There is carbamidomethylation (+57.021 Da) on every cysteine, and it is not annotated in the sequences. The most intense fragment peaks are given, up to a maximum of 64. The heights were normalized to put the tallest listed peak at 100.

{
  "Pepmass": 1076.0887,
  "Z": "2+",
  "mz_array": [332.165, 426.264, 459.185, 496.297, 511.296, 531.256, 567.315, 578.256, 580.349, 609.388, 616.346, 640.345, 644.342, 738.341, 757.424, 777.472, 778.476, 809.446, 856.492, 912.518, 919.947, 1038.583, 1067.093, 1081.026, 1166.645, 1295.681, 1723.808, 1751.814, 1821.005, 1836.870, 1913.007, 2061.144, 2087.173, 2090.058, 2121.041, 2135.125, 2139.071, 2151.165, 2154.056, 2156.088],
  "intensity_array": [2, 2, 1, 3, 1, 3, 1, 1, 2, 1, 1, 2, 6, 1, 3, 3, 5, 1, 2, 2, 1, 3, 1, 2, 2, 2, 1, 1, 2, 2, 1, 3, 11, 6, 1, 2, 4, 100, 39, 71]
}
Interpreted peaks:
b3: 332.17
y4: 496.30
b5: 531.26
y5: 609.39
a6: 616.35
b6: 644.34
b7: 757.42
y7: 777.47
b8: 856.49
y9: 1038.58
prec-H2O++: 1067.09
y10: 1166.65
y11: 1295.68
prec: 2151.17
Candidates, best first:
* M[Oxidation]ALAQLLVEQNFPAIAIHR (prob. 90%)
Mods: oxidation on M1
Formula: C97H159N27O26S
Monoisotopic mass: 2150.1670 Da
Error: -1.9 ppm
Intensity explained: 44%
From protein: ATP-dependent RNA helicase DDX39A (Ddx39a, Q8VDW0)
Position in protein: 300-318
Taxon: Mus musculus
Peptide ends: one end was not made by the enzyme
Stretches of unproven order: M1-L3, A4-Q5, N11-F12, P13-A14, A16-R19

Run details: The sample was prepared from Mus musculus. Experimental condition: treatment: proximity-dependent biotinylation of Lima1 interactors; extract: anti-biotin antibody enrichment of biotinylated peptides. The sample was digested using trypsin. The peptides were measured on timsTOF Pro. Note that fragments of known charge are reported as if singly charged.